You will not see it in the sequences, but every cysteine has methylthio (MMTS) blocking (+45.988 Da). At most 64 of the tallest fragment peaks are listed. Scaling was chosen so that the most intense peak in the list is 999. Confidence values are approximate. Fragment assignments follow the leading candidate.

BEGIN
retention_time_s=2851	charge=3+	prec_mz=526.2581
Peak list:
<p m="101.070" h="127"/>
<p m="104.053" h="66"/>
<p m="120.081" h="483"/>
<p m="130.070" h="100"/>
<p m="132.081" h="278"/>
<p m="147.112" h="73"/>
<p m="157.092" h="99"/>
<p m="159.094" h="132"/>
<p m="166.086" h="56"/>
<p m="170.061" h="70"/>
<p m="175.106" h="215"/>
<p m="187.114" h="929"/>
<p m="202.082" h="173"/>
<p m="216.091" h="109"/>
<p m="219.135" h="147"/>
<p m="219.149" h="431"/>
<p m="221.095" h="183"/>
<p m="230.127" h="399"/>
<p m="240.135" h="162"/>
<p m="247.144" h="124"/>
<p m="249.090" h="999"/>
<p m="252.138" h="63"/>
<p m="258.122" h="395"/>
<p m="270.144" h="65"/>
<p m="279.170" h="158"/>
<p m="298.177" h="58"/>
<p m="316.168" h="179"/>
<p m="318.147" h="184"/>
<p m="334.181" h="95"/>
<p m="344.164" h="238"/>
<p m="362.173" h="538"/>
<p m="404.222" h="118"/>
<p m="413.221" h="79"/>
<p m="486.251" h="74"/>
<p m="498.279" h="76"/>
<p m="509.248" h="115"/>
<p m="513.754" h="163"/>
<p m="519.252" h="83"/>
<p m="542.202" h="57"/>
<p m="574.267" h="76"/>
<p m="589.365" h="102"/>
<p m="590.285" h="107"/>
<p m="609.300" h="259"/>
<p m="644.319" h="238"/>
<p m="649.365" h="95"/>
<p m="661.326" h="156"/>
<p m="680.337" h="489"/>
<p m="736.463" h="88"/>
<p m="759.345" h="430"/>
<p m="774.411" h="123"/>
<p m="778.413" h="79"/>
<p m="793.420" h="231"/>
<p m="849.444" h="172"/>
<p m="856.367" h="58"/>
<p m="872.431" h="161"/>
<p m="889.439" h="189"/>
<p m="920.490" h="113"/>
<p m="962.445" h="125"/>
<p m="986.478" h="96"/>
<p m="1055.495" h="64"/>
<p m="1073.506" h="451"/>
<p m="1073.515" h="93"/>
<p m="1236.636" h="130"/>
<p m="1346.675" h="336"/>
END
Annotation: imm(M) (104.053); imm(F) (120.081); y1 (147.112); imm(W) (159.094); a2 (230.127); b2 (258.122); y4 (486.251); y6 (644.319); y7 (759.345); y8 (872.431); y9 (986.478); y10-H2O (1055.495); y10 (1073.506)
Top candidate: AWFVSNIDGTHMAK, 99%
Modifications: none
Molecular formula: C71H105N19O20S
Mass error: +1.3 ppm
Matched intensity: 24%
Bonds covered: 8 of 13
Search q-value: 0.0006
Measured neutral mass: 1575.752 Da
Stretches of unproven order: A1-W2, F3-V4, G9-T10, H11-A13
Further peaks fit a co-eluting peptide: TLQPLHDLAADAASR [z=3] - y5 (519.252); y7 (661.326); y8 (774.411); y9 (889.439); y12 (1236.636)

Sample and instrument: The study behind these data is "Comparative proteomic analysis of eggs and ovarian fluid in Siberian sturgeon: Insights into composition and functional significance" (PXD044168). Taxon: Acipenser baerii. Protease for the digest: trypsin. What were the spectra measured on? Orbitrap Exploris 480.